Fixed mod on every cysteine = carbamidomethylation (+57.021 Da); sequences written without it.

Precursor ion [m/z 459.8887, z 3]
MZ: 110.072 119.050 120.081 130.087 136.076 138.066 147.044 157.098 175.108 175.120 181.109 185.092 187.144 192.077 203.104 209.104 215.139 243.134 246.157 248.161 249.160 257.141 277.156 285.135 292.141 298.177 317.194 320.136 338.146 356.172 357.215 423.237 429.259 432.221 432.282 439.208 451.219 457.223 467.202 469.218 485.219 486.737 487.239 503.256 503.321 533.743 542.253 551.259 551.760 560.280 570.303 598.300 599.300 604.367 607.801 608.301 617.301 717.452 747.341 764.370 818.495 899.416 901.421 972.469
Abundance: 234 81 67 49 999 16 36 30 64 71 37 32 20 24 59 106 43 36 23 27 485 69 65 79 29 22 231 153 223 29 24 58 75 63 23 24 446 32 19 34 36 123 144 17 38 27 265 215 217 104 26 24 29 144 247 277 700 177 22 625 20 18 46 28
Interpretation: YLEAHFGGADAAR
Confidence: high
Alternatives: -
PTMs: none
Theoretical neutral mass: 1376.6473 Da
Cleavages seen: 12 of 12
Source protein: Terminal nucleotidyltransferase 5B (TENT5B, Q96A09)
Position in protein: 326-338
Explained peaks: imm. H at 110.072, imm. F at 120.081, imm. Y at 136.076, y1 at 175.120, AH-CO internal at 181.109, AH internal at 209.104, LE-CO internal at 215.139, LE internal at 243.134, y2 at 246.157, a2 at 249.160, HF-CO internal at 257.141, b2 at 277.156, HF internal at 285.135, y3 at 317.194, EAH-H2O internal at 320.136, EAH internal at 338.146, AHF internal at 356.172, y4 at 432.221, y9 2+ at 451.219, EAHF internal at 485.219, y10 2+ at 486.737, y10 2+ iso1 at 487.239, y5 at 503.256, y11-H2O 2+ at 542.253, y11 2+ at 551.259, y11 2+ iso1 at 551.760, y6 at 560.280, y12 2+ at 607.801, y12 2+ iso1 at 608.301, y7 at 617.301, y8-NH3 at 747.341, y8 at 764.370, y9 at 901.421, y10 at 972.469

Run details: Derived from Homo sapiens. For digestion, trypsin was used. Fragmentation was carried out by HCD.